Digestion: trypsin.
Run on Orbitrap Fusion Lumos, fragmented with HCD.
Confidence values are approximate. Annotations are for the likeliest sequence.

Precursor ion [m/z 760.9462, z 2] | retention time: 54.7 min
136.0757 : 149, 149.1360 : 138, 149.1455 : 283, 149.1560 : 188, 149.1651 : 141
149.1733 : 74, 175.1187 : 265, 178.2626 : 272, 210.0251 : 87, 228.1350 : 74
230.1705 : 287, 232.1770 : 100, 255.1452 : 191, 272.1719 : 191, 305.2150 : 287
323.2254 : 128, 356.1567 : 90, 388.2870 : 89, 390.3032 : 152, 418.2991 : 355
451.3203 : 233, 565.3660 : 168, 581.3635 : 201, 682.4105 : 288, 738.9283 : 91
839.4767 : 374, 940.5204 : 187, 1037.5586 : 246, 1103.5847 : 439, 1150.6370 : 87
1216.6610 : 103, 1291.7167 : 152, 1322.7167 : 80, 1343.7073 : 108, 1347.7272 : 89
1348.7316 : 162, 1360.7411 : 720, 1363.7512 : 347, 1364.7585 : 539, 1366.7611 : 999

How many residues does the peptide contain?
Its length is 11 residues.

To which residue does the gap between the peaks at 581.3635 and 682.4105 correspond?
The gap amounts to 101.0470; the matching residue is threonine (T) at residue mass 101.0477.

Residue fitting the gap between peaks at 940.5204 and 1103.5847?
Here the gap is 163.0643, a match for tyrosine (Y) with its residue mass of 163.0633.

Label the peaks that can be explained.
175.1187,y(1)
272.1719,y(2)
839.4767,y(8)
940.5204,y(9)
1103.5847,y(10)
418.2991,b(1)
581.3635,b(2)
682.4105,b(3)
1037.5586,b(7)
1150.6370,b(8)
255.1452,y(2)-17
390.3032,a(1)
356.1567,internal-PSGN
136.0757,Y immonium
305.2150,cleaved tag

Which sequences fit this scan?
[+304.2071]-LYTPSGNIVPR
P(correct): 0.99
Competing matches: -

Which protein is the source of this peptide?
Transmembrane protein 177 (Tmem177, Q8BPE4), residues 271 to 281.

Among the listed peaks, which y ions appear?
y1, y2, y8, y9 and y10.